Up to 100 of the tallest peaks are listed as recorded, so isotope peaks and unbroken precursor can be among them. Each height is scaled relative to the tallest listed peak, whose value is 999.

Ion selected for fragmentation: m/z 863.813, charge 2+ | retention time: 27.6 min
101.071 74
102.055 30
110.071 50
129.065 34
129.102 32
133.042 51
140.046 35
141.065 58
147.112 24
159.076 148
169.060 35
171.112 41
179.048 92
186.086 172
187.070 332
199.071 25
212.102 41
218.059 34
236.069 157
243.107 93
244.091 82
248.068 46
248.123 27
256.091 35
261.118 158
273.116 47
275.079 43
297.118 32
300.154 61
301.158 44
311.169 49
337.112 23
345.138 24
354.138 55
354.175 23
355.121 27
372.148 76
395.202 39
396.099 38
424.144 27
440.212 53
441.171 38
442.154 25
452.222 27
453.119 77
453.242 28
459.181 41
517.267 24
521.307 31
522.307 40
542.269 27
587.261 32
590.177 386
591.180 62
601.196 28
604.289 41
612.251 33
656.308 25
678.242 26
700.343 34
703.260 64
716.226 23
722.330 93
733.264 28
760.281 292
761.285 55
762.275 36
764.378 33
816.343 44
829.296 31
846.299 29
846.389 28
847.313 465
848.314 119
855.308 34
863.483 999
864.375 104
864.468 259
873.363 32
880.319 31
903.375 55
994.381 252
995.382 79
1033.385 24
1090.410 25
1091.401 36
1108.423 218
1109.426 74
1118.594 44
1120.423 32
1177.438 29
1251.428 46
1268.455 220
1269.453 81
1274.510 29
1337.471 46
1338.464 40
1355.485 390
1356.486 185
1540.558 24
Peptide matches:
* GEGQSC[+57.0215]NFSGLHGC[+57.0215]GC[+57.0215] (90%)
Modifications: carbamidomethylation on C6, carbamidomethylation on C14 and carbamidomethylation on C16
Calculated mass: 1725.6294 Da
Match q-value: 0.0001
Protein: Uncharacterized protein LOC116296194 (LOC116296194, A0A6P8HUF2)
Peptide ends: one end was not made by the enzyme
Order not fixed by the main ion series: G1-E2
Peak labels: 101.071: imm Q, 102.055: imm E, 110.071: imm H, 133.042: imm C(cam), 159.076: a2, 169.060: b2-18, 171.112: GL internal, 179.048: y1, 186.086: GQ internal, 187.070: b2, 218.059: y2-18, 236.069: y2, 244.091: b3, 248.068: SC[+57.0215] internal, 273.116: GQS internal, 275.079: C[+57.0215]N internal, 354.138: b4-18, 355.121: b4-17, 372.148: b4, 395.202: SGLH internal, 396.099: y3, 441.171: b5-18, 442.154: b5-17, 453.119: y4, 459.181: b5, 590.177: y5, 591.180: y5 13C, 601.196: b6-18, 678.242: y12^2+, 703.260: y6, 716.226: b7-17, 760.281: y7, 761.285: y7 13C, 762.275: y14-17^2+, 829.296: y8-18, 847.313: y8, 848.314: y8 13C, 855.308: precursor-17^2+, 880.319: b8, 994.381: y9, 995.382: y9 13C, 1090.410: y10-18, 1091.401: y10-17, 1108.423: y10, 1109.426: y10 13C, 1120.423: b11-17, 1251.428: y11-17, 1268.455: y11, 1269.453: y11 13C, 1274.510: b12, 1337.471: y12-18, 1338.464: y12-18 13C, 1355.485: y12, 1356.486: y12 13C, 1540.558: y14

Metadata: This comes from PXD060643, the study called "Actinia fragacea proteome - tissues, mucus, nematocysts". The sample was prepared from Actinia fragacea. Experimental condition: extract: SDT buffer protein extract, trypsin digest. The proteins had been digested by trypsin. The instrument was Q Exactive HF, and the fragmentation method was HCD.